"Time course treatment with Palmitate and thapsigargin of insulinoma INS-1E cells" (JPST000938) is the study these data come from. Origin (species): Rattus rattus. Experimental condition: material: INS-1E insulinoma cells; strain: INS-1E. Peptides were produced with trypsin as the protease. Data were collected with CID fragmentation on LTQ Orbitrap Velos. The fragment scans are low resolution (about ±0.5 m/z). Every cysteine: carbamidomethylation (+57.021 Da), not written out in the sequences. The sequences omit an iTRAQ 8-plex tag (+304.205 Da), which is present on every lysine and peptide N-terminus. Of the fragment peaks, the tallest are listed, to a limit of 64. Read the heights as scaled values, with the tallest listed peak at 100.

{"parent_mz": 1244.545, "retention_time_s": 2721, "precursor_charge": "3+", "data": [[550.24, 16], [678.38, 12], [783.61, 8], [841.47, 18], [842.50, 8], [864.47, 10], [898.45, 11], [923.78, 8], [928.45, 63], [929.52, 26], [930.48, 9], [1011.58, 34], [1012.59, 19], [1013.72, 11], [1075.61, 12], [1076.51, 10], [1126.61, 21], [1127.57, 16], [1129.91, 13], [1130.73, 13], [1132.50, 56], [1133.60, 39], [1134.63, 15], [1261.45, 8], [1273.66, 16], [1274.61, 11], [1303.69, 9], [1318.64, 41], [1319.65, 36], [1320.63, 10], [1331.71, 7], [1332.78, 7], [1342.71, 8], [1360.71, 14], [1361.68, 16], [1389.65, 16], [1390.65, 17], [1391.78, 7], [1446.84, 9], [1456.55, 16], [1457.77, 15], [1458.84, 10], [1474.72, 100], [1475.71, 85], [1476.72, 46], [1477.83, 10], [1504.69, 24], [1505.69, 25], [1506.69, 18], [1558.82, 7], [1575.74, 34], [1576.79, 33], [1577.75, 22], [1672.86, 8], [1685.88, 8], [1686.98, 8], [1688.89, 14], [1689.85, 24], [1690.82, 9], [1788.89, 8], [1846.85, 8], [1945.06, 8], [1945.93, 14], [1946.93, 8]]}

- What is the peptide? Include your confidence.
  SEFDDIDM(ox)SNPNCVVIADAGEGFSYQNM(ox)NR (high)

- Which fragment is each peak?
  550.24	y4
678.38	y5
783.61	b4
841.47	y6
842.50	y6 isotope
898.45	b5
928.45	y7
929.52	y7 isotope
1011.58	b6
1012.59	b6 isotope
1075.61	y8
1076.51	y8 isotope
1126.61	b7
1127.57	b7 isotope
1129.91	y20(2+)
1132.50	y9
1133.60	y9 isotope
1273.66	b8
1274.61	b8 isotope
1303.69	y23(2+)
1318.64	y11
1319.65	y11 isotope
1342.71	b9-18
1360.71	b9
1389.65	y12
1474.72	b10
1475.71	b10 isotope
1504.69	y13
1505.69	y13 isotope
1558.82	y14-17
1575.74	y14
1576.79	y14 isotope
1685.88	b12
1686.98	b12 isotope
1688.89	y15

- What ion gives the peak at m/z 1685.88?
  At m/z 1685.88 the ion is b12, which denotes the first 12 residues (SEFDDIDMSNPN), charge 1+.

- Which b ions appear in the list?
  b4, b5, b6, b7, b8, b9, b10 and b12.